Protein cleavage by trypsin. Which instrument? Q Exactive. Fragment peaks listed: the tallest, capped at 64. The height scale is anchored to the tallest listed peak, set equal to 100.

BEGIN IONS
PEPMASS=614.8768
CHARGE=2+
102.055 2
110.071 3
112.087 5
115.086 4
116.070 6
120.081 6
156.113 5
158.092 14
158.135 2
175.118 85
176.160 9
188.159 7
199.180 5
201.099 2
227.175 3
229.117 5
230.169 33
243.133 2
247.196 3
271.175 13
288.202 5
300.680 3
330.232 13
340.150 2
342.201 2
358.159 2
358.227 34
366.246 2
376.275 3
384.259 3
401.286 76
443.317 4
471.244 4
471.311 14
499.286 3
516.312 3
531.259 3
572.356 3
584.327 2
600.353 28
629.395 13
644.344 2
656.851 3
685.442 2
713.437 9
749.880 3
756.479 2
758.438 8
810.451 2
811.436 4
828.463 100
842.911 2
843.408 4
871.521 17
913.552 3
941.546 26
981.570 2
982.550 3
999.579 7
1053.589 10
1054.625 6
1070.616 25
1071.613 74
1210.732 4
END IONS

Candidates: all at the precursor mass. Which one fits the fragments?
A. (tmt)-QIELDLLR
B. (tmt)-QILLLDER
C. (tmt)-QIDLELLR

(tmt)-QIELDLLR, candidate A. Per candidate, the matched b and y ions number 14 for A, 6 for B and 10 for C.

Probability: 0.99
Peak annotations: y1 at 175.118 | y2 at 288.202 | y3 at 401.286 | y4 at 516.312 | y5 at 629.395 | y6 at 758.438 | y7 at 871.521 | b1 at 358.227 | b2 at 471.311 | b3 at 600.353 | b4 at 713.437 | b5 at 828.463 | b6 at 941.546 | b7 at 1054.625 | y1-NH3 at 158.092 | y2-NH3 at 271.175 | y3-NH3 at 384.259 | y4-NH3 at 499.286 | b5-H2O at 810.451 | b5-NH3 at 811.436 | a1 at 330.232 | a2 at 443.317 | a3 at 572.356 | a4 at 685.442 | a6 at 913.552 | int LL-CO at 199.180 | int LL at 227.175 | int LD at 229.117 | int IE at 243.133 | int ELD-H2O at 340.150 | int LDL at 342.201 | int ELD at 358.159 | int IELD at 471.244 | imm(E) at 102.055 | imm(R-NH3) at 112.087 | tag ion at 230.169